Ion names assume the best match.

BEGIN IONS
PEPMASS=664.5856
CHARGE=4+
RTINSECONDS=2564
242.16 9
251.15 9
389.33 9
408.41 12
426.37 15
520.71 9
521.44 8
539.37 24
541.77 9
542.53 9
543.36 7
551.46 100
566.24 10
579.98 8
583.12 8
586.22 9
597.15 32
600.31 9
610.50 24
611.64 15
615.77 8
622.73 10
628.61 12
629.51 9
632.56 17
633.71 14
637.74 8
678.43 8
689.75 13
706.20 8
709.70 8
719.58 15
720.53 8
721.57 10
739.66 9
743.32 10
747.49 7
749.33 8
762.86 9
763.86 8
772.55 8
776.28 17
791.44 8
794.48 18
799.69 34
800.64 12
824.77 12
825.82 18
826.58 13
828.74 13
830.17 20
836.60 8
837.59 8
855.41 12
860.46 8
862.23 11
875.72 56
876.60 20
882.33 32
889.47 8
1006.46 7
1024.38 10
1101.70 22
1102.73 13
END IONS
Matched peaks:
426.37 y4
539.37 y5 +L
610.50 y6 +A
739.66 y7 +E
719.58 y13^2
825.82 y15^2 +VL
882.33 y16^2 +L
830.17 y22^3
794.48 b7
1006.46 b9 +VL
678.43 b12^2 +VLH
408.41 y4-H2O
521.44 y5-H2O
721.57 y7-H2O
836.60 y8-H2O
776.28 y14^2 or b7-H2O
Best candidate: APDEEDHVLVLHKGNFDEALAAHK (0.99)
Modifications: none | Formula: C117H179N33O38 | Monoisotopic mass: 2654.3089 Da | Bonds covered: 10 of 23 | Measured neutral mass: 2654.313 Da | Specificity: one end was not made by the enzyme | Stretches of unproven order: A1-P2, D3-H7, V10-L11, K13-D17, A21-K24

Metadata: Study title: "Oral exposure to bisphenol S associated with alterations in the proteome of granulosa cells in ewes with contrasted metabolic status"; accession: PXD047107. The origin of the sample is Ovis aries. Sample details: strain: Ile-de-France; material: granulosa cells from preovulatory follicles; fraction: gel band 1. Proteolysis was carried out with trypsin. Instrument: LTQ Orbitrap Velos. Fragment tolerance: 0.5 m/z.